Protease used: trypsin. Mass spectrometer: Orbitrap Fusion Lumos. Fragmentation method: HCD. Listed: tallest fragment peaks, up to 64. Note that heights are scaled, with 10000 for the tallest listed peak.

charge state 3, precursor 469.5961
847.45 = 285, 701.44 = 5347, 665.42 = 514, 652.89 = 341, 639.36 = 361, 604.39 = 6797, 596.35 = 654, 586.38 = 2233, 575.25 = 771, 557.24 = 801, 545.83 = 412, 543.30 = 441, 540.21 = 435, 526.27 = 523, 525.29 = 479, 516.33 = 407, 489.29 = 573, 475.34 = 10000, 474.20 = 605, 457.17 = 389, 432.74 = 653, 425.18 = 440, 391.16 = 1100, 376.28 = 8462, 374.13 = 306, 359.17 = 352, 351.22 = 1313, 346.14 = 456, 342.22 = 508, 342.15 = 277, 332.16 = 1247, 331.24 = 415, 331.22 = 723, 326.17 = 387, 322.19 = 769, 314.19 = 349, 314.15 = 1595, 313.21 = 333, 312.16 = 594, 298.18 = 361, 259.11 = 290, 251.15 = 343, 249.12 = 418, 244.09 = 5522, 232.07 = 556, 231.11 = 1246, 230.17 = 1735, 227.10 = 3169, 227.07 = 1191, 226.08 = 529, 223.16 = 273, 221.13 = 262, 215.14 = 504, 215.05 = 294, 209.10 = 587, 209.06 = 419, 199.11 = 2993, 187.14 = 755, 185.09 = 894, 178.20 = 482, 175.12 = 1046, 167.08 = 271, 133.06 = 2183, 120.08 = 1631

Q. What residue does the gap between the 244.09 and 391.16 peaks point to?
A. A difference of 147.07 is observed; it matches phenylalanine (F), residue mass 147.07.

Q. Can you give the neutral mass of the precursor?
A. 1405.766 Da, calculated as (m/z − 1.00728) × 3.

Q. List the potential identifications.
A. DQFTTLPEVK[+229.1629], confident

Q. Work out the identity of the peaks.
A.
376.28: y1
475.34: y2
604.39: y3
701.44: y4
351.22: y4(2+)
244.09: b2
391.16: b3
586.38: y3-18
342.22: y4-18(2+)
226.08: b2-18
227.07: b2-17
374.13: b3-17
474.20: b4-18
575.25: b5-18
187.14: TL-28 internal
199.11: PE-28 internal
215.14: TL internal
221.13: FT-28 internal
227.10: PE internal
231.11: FT-18 internal
249.12: FT internal
326.17: PEV internal
120.08: imm F
230.17: whole tag

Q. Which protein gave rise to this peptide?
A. Uricase (Uox, P25688), residues 176 to 185.

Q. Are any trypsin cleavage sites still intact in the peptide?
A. No missed sites.